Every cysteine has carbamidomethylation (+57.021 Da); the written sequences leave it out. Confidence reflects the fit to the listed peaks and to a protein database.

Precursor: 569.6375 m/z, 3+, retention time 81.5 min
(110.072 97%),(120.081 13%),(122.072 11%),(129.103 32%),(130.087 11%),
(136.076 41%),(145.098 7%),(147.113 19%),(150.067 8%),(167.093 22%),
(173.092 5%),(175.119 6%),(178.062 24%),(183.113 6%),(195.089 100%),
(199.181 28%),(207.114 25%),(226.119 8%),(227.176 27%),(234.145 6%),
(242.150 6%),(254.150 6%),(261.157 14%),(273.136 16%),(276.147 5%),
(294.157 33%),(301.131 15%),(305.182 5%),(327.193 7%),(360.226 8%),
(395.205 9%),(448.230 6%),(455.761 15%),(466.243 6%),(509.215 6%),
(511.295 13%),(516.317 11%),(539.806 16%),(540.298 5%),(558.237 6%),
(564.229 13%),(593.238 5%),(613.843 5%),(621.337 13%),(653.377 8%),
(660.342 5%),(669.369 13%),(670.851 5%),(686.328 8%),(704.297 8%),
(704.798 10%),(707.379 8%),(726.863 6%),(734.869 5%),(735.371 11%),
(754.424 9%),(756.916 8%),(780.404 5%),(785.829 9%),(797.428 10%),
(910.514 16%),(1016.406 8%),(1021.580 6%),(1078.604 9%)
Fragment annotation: {"110.072": "imm. H", "129.103": "y1-H2O", "130.087": "y1-NH3", "136.076": "imm. Y", "145.098": "internal-TA-CO", "147.113": "y1", "167.093": "a2", "173.092": "internal-TA", "195.089": "b2", "261.157": "y2", "276.147": "b3-H2O", "294.157": "b3", "327.193": "y6^2", "360.226": "y3", "395.205": "b4", "448.230": "b5-H2O", "466.243": "b5", "511.295": "y10^2", "516.317": "y5", "539.806": "y11^2", "621.337": "y12^2", "653.377": "y6", "686.328": "b7", "707.379": "y14^2", "754.424": "y7", "756.916": "y15^2", "1021.580": "y10", "1078.604": "y11"}
Potential peptides: {"GHVTAYGPGLTHGVVNK": 0.99}
PTMs: none; Chemical formula: C76H119N23O22; Error: +0.4 ppm; Bonds covered: 12 of 16; Source protein: Filamin-A (FLNA, P21333); Position in protein: 1866-1882; Protein's organism: Homo sapiens; Order not shown by the fragments: G1-H2, P8-L10, G13-V14

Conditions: Sample organism: Homo sapiens. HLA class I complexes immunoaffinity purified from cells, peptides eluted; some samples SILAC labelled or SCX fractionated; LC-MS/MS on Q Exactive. Recorded for this sample: material: cells; extract: HLA class I bound peptides (immunoprecipitation); fraction: SCX fraction 3. Which fragmentation method? HCD.